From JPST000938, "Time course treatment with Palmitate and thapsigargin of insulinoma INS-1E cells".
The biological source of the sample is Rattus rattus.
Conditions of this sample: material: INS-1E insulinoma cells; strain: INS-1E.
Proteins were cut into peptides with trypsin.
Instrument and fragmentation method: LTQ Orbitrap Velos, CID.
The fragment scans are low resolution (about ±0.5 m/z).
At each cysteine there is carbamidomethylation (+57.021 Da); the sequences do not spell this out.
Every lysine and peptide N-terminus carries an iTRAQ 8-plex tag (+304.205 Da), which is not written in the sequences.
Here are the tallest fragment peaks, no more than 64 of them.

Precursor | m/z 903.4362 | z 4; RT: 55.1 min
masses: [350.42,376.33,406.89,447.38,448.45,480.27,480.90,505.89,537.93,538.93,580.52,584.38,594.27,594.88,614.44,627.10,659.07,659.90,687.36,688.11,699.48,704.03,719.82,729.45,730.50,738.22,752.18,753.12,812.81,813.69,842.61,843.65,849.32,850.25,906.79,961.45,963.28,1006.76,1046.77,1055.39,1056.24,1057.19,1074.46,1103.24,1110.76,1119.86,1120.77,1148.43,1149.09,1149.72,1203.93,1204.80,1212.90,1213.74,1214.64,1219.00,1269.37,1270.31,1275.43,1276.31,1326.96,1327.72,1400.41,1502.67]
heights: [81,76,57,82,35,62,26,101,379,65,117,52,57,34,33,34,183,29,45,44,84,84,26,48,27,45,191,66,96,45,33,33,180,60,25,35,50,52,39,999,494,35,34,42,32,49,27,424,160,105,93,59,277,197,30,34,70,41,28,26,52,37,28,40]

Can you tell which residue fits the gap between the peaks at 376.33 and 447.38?
The match is alanine (A): gap 71.05, residue mass 71.04.

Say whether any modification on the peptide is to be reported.
Yes - oxidation on M6.

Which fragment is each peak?
mz,ion
849.32,y14 2+
906.79,y15 2+
963.28,y16 2+
1006.76,y17 2+
1055.39,y18 2+
704.03,y18 3+
1119.86,y19 2+
1148.43,y20 2+
1212.90,y21 2+
1269.37,y22 2+
1400.41,y24 2+
376.33,b1
447.38,b2
584.38,b3
699.48,b4
350.42,b4 2+
812.81,b5
406.89,b5 2+
1074.46,b7
537.93,b7 2+
659.07,b9 2+
1502.67,b11
752.18,b11 2+
1203.93,y21-H2O 2+
813.69,b5 isotope

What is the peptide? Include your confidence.
AAHDLM(+15.99)DIEGEPSLDCTPIRETTESIFSR [99%]

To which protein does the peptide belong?
Microtubule-actin cross-linking factor 1 (Macf1, D3ZHV2, Rattus norvegicus), residues 1997 to 2025.

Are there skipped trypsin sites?
Count: 1. Location: after R20.